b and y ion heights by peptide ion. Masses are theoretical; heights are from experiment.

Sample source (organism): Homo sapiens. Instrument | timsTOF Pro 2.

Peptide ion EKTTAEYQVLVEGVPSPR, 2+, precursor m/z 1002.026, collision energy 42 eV
258.145 [27] = b2 | 456.257 [12] = y4 | 531.277 [69] = b5 | 612.346 [100] = y6 | 741.389 [31] = y7 | 840.457 [34] = y8
951.442 [14] = b8 | 953.541 [12] = y9 | 1052.610 [52] = y10 | 1180.668 [71] = y11 | 1262.663 [35] = b11 | 1472.774 [40] = y13
1543.812 [12] = y14 | 1547.795 [31] = b14

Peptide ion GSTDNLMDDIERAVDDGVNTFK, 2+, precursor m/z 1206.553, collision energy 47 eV
395.229 [100] = y3 | 509.272 [51] = y4 | 665.362 [51] = y6 | 780.389 [28] = y7 | 1463.749 [74] = y13

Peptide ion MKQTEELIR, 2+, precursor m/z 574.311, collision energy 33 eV
388.201 [32] = b3 | 401.287 [47] = y3 | 530.330 [78] = y4 | 659.372 [50] = y5 | 760.420 [100] = y6 | 888.479 [100] = y7
1016.573 [56] = y8

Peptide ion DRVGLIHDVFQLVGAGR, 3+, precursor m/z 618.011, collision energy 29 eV
360.199 [40] = y4 | 396.230 [45] = b7 2+ | 453.743 [100] = b8 2+ | 459.267 [37] = y5 | 503.277 [61] = b9 2+ | 541.309 [52] = b5
572.352 [54] = y6 | 576.812 [44] = b10 2+ | 599.820 [49] = y11 2+ | 640.841 [9] = b11 2+ | 654.393 [53] = b6 | 656.362 [9] = y12 2+
697.383 [27] = b12 2+ | 700.410 [43] = y7 | 746.917 [20] = b13 2+ | 791.452 [9] = b7 | 847.478 [27] = y8 | 906.479 [20] = b8
946.547 [12] = y9 | 1005.548 [26] = b9 | 1061.574 [19] = y10 | 1152.616 [28] = b10

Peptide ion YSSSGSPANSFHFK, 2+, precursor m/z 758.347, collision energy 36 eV
251.103 [82] = b2 | 425.167 [45] = b4 | 431.240 [18] = y3 | 482.188 [43] = b5 | 665.341 [70] = y5 | 779.383 [100] = y6
850.421 [91] = y7 | 947.473 [43] = y8 | 1034.505 [41] = y9 | 1091.527 [64] = y10 | 1178.559 [25] = y11 | 1222.512 [36] = b12
1265.591 [21] = y12 | 1352.623 [21] = y13

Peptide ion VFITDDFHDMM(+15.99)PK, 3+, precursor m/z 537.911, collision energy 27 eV
147.113 [100] = y1 | 247.144 [88] = b2 | 461.202 [61] = y7 2+ | 518.715 [44] = y8 2+ | 522.241 [41] = y4 | 576.228 [36] = y9 2+
576.303 [29] = b5 | 626.752 [32] = y10 2+ | 637.268 [60] = y5 | 683.294 [31] = y11 2+ | 774.327 [80] = y6 | 1151.450 [37] = y9
1252.497 [49] = y10

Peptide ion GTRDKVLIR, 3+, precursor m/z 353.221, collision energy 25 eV
288.203 [100] = y2 | 315.178 [41] = b3 | 401.287 [71] = y3 | 430.204 [61] = b4 | 500.355 [41] = y4 | 558.299 [88] = b5
770.452 [70] = b7

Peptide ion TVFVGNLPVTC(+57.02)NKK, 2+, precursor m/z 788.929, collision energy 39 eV
348.192 [41] = b3 | 389.251 [100] = y3 | 447.260 [57] = b4 | 549.281 [16] = y4 | 650.329 [37] = y5 | 846.450 [21] = y7
959.534 [35] = y8 | 1073.577 [16] = y9 | 1130.599 [62] = y10 | 1229.667 [34] = y11 | 1302.651 [47] = b12

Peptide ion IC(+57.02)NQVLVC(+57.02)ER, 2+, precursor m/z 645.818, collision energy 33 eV
274.122 [24] = b2 | 388.165 [59] = b3 | 464.192 [44] = y3 | 516.224 [31] = b4 | 563.261 [78] = y4 | 615.292 [34] = b5
676.345 [100] = y5 | 728.376 [35] = b6 | 775.413 [44] = y6 | 903.472 [30] = y7 | 1017.515 [60] = y8 | 1177.545 [70] = y9

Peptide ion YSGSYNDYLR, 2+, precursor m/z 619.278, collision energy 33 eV
288.203 [43] = y2 | 451.266 [23] = y3 | 566.293 [25] = y4 | 680.336 [30] = y5 | 843.400 [46] = y6 | 930.432 [9] = y7
987.453 [91] = y8 | 1074.485 [100] = y9

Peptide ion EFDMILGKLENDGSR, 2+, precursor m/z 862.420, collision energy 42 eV
523.186 [100] = b4 | 636.270 [52] = b5 | 677.285 [83] = y6 | 790.369 [48] = y7 | 975.485 [81] = y9 | 1088.569 [81] = y10
1201.654 [19] = y11 | 1332.694 [63] = y12

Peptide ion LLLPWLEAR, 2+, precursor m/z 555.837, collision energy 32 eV
227.175 [13] = b2 | 246.156 [5] = y2 | 340.259 [4] = b3 | 375.199 [8] = y3 | 437.312 [2] = b4 | 488.283 [29] = y4
623.392 [2] = b5 | 674.362 [30] = y5 | 771.415 [100] = y6 | 884.499 [13] = y7 | 997.583 [7] = y8

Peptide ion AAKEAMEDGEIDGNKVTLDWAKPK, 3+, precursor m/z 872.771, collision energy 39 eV
244.166 [50] = y2 | 372.261 [67] = y3 | 400.219 [100] = b4 | 443.298 [13] = y4 | 471.256 [39] = b5 | 573.261 [10] = b11 2+
602.297 [37] = b6 | 678.885 [51] = y12 2+ | 731.339 [21] = b7 | 885.973 [27] = y16 2+ | 943.486 [64] = y17 2+ | 958.536 [53] = y8
1057.604 [27] = y9 | 1073.528 [39] = y19 2+ | 1109.046 [91] = y20 2+ | 1260.541 [26] = b12 | 1356.763 [10] = y12

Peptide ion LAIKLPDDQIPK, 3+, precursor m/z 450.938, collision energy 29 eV
244.166 [100] = y2 | 426.307 [32] = b4 | 485.308 [35] = y4 | 539.392 [72] = b5 | 600.335 [14] = y5 | 715.362 [54] = y6
812.415 [68] = y7 | 866.498 [59] = b8 | 925.499 [37] = y8